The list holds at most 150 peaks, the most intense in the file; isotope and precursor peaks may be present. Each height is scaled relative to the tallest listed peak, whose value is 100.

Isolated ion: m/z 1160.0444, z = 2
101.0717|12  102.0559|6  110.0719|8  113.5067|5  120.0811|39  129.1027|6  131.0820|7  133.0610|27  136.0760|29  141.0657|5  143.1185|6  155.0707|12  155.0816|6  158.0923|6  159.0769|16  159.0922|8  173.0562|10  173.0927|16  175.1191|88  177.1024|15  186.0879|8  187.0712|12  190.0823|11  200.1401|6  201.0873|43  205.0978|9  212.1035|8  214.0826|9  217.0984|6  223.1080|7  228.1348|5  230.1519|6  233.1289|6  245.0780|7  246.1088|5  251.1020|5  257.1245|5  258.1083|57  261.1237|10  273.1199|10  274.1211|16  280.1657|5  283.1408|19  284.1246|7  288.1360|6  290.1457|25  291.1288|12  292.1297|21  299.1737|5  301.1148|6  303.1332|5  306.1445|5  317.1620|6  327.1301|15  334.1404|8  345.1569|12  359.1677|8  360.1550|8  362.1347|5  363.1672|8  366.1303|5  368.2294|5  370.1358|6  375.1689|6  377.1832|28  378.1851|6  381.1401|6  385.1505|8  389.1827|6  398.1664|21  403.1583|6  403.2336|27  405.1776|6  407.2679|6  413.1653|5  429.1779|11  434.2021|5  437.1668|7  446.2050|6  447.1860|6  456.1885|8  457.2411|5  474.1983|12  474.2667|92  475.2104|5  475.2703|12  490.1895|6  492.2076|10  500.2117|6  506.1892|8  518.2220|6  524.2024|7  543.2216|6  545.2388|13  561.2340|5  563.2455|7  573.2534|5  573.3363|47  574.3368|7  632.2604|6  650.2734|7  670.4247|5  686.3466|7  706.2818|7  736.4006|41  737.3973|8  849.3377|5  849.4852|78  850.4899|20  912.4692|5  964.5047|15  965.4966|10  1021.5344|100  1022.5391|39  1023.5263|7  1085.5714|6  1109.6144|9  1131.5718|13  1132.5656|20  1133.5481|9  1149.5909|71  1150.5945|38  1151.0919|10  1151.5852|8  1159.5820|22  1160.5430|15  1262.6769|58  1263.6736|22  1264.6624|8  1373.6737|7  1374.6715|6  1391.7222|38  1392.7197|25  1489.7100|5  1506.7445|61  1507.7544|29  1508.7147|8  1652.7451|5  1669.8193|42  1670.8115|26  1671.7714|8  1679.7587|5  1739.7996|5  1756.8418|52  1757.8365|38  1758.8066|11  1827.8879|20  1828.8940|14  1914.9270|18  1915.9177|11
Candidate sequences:
1. AEGFSASYDELQGDLYVALDR: 99%
Theoretical neutral mass: 2318.0703 Da | Error: +1.7 ppm | Explained intensity: 74% | Order not shown by the fragments: A1-E2
Annotated peaks: 175.1191 y1, 290.1457 y2, 403.2336 y3, 474.2667 y4, 573.3363 y5, 736.4006 y6, 849.4852 y7, 964.5047 y8, 1021.5344 y9, 1149.5909 y10, 1262.6769 y11, 1391.7222 y12, 1506.7445 y13, 1669.8193 y14, 1756.8418 y15, 1827.8879 y16, 1914.9270 y17, 201.0873 b2, 258.1083 b3, 405.1776 b4, 492.2076 b5, 563.2455 b6, 650.2734 b7, 158.0923 y1-NH3, 273.1199 y2-NH3, 457.2411 y4-NH3, 1131.5718 y10-H2O, 1132.5656 y10-NH3, 1489.7100 y13-NH3, 1739.7996 y15-NH3, 474.1983 b5-H2O, 545.2388 b6-H2O, 632.2604 b7-H2O, 173.0927 a2, 377.1832 a4, 131.0820 internal-SA-CO, 141.0657 internal-SA-H2O, 159.0769 internal-SA, 173.0562 internal-GD, 177.1024 internal-GF-CO, 186.0879 internal-QG, 187.0712 internal-EG, 205.0978 internal-GF, 223.1080 internal-SY-CO, 245.0780 internal-DE, 246.1088 internal-SAS, 251.1020 internal-SY, 274.1211 internal-GFS-H2O, 288.1360 internal-FSA-H2O, 292.1297 internal-GFS, 299.1737 internal-LQG, 301.1148 internal-QGD, 306.1445 internal-FSA, 334.1404 internal-EGF, 363.1672 internal-GFSA, 366.1303 internal-SYD, 437.1668 internal-ASYD, 101.0717 imm Q, 102.0559 imm E, 120.0811 imm F, 136.0760 imm Y, 378.1851 a4 iso1, 475.2703 y4 iso1, 574.3368 y5 iso1, 737.3973 y6 iso1, 850.4899 y7 iso1, 1022.5391 y9 iso1, 1150.5945 y10 iso1, 1263.6736 y11 iso1, 1392.7197 y12 iso1, 1507.7544 y13 iso1, 1670.8115 y14 iso1, 1757.8365 y15 iso1, 1828.8940 y16 iso1, 1915.9177 y17 iso1

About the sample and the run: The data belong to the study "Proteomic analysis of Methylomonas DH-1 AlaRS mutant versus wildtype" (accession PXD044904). The sample was sourced from Methylomonas sp. Sample details: strain: DH-1; material: cells; medium: nitrate mineral salts medium with 20% methane. Digestion was done with trypsin. Setup: Q Exactive Plus, HCD.